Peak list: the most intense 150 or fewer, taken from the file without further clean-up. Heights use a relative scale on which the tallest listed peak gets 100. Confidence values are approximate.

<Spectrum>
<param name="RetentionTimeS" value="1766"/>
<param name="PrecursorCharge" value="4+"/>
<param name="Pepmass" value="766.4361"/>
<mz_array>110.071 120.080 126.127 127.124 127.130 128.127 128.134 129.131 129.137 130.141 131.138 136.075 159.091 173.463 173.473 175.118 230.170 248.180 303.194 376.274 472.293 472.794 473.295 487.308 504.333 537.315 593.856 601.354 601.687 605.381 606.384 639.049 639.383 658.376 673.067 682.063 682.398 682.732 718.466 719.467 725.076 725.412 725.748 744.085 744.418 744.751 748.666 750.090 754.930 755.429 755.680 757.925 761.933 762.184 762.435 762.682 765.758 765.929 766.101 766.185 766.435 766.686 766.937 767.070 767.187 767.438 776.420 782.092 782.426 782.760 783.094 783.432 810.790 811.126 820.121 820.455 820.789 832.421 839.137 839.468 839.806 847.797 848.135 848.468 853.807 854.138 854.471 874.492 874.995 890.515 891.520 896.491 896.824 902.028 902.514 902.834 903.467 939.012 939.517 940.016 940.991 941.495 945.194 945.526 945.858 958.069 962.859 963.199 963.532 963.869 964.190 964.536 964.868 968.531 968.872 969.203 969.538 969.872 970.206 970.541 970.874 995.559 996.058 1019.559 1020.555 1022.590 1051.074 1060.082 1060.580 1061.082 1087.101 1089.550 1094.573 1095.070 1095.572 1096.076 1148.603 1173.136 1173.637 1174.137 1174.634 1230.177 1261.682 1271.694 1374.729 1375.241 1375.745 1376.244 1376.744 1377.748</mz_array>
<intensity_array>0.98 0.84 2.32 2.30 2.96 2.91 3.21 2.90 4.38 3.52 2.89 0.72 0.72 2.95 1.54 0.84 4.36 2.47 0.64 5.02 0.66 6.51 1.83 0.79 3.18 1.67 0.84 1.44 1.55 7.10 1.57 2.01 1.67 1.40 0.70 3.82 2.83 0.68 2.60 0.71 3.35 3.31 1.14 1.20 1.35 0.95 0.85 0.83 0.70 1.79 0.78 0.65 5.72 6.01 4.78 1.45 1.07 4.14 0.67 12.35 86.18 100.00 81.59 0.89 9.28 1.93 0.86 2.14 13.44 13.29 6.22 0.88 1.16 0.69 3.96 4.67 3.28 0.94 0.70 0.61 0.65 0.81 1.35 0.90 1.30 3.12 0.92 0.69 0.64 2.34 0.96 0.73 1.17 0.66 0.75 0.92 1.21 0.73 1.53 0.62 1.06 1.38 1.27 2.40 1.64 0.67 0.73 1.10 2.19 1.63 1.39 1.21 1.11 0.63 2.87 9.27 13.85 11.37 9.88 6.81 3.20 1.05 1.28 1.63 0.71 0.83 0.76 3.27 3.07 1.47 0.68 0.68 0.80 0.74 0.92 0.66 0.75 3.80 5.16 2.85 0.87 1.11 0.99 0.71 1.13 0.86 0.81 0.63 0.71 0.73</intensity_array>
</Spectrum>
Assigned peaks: p++++ M+1 at 766.686, p++++ at 766.435, p++++ M+2 at 766.937, b14+++ at 782.426, b14+++ M+1 at 782.760, p++++ M+3 at 767.187, y3+ at 605.381, b4++ at 472.794, b14+++ M+2 at 783.094, p-NH3++++ at 762.184, p-H2O++++ at 761.933, b14++ M+1 at 1173.637, y1+ at 376.274, p-NH3++++ M+1 at 762.435, b15+++ M+1 at 820.455, reporter ion at 129.137, intact tag at 230.170, b15+++ at 820.121, b11+++ at 682.063, b14++ at 1173.136, reporter ion at 130.141, b12+++ at 725.076, b12+++ M+1 at 725.412, b15+++ M+2 at 820.789, y14++ at 1060.082, reporter ion at 128.134, y2+ at 504.333, b16+++ M+1 at 854.138, y14++ M+1 at 1060.580, reporter ion at 127.130, reporter ion at 128.127, reporter ion at 129.131, reporter ion at 131.138, b14++ M+2 at 1174.137, b11+++ M+1 at 682.398, y4+ at 718.466, y6+ at 890.515, reporter ion at 126.127, reporter ion at 127.124, b10+++ at 639.049, b4++ M+1 at 473.295, b5++ at 537.315, b10+++ M+1 at 639.383, y7+ at 1019.559, y3+ M+1 at 606.384, b9+++ M+1 at 601.687, y12++ M+1 at 939.517, y14++ M+2 at 1061.082, p-NH3++++ M+2 at 762.682, b9+++ at 601.354, b7++ at 658.376, b13+++ M+1 at 744.418, b16+++ at 853.807, y13++ M+1 at 996.058, b13+++ at 744.085, b17+++ M+1 at 896.824, b12+++ M+2 at 725.748, y13++ at 995.559, y9+ at 1261.682, y6+ M+1 at 891.520, b13+++ M+2 at 744.751, b16+++ M+2 at 854.471, b14+++ M+3 at 783.432, b14++ M+3 at 1174.634, b6++ at 593.856, b11++ at 1022.590, y2-NH3+ at 487.308, y14-H2O++ at 1051.074, y8+ at 1148.603, y12++ at 939.012, b17+++ at 896.491, y4+ M+1 at 719.467, y7+ M+1 at 1020.555, y11++ at 874.492, b11+++ M+2 at 682.732, b10++ at 958.069, y11++ M+1 at 874.995, y3++ at 303.194, y12++ M+2 at 940.016
Best match: (tmt)-EK(tmt)LDELEK(tmt)ELEEGDITQK(tmt) (0.99)
Modifications: a TMT 6/10/11-plex tag on the N-terminus, a TMT 6/10/11-plex tag on K2, a TMT 6/10/11-plex tag on K8 and a TMT 6/10/11-plex tag on K18
Monoisotopic mass: 3061.7206 Da
Precursor mass error: -1.7 ppm
Cleavages seen: 13 of 17
Protein match: DMAP1-binding domain-containing protein (CTHT_0022200, G0S415)
Position in protein: 10-27
Observed mass: 3061.715 Da
Residues the ladder does not order: E1-D4, K8-E9

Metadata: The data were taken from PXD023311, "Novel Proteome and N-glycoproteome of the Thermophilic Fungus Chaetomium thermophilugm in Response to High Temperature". Organism: Thermochaetoides thermophila. Experimental condition: strain: CGMCC 3.17990; material: mycelium; medium: CCM medium; time: 3 days growth; temperature: 30, 50 and 55 °C mixed in one TMT set; fraction: 6. The enzyme used for digestion was trypsin. Instrument: Q Exactive Plus (fragmentation by HCD).